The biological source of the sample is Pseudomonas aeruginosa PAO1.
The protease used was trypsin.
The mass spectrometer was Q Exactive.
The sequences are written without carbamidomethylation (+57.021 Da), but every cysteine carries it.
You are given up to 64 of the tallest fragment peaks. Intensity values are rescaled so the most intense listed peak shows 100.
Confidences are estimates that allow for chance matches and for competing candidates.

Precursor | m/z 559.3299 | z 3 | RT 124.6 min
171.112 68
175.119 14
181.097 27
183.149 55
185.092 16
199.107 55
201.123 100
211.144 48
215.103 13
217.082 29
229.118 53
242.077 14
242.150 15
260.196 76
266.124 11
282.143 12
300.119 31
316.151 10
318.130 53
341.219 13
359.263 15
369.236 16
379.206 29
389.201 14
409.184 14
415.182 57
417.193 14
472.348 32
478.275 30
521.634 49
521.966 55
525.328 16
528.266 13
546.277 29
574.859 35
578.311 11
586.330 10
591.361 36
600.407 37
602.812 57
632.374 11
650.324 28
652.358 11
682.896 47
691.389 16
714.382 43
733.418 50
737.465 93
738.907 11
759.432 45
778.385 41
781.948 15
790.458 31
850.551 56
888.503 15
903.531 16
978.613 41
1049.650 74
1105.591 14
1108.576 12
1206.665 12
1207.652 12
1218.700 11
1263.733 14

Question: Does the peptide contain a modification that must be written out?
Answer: The answer is no.

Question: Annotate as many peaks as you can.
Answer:
y2 +IK: 260.196
y3 +V: 359.263
y4 +L: 472.348
y5 +Q: 600.407
y6 +H: 737.465
y6^2+: 369.236
y7 +I: 850.551
y8 +Q: 978.613
y9 +A: 1049.650
y9^2+: 525.328
y10^2+ +V: 574.859
y11 +D: 1263.733
y11^2+: 632.374
y12^2+ +T: 682.896
y13^2+ +T: 733.418
y14^2+ +P: 781.948
y14^3+: 521.634
b2 +LP: 211.144
b5 +TTD: 528.266
b11^2+: 602.812
a2: 183.149
VA internal: 171.112
PT-H2O internal: 181.097
PT internal: 199.107
DV internal: 215.103
TD internal: 217.082
QI internal: 242.150
HQ internal: 266.124
TTD-H2O internal: 300.119
TDV internal: 316.151
TTD internal: 318.130
QLV internal: 341.219
QIH internal: 379.206
PTTD internal: 415.182
HQLV internal: 478.275
y14^3+ 13C: 521.966

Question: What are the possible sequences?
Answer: LPTTDVAQIHQLVIK 99%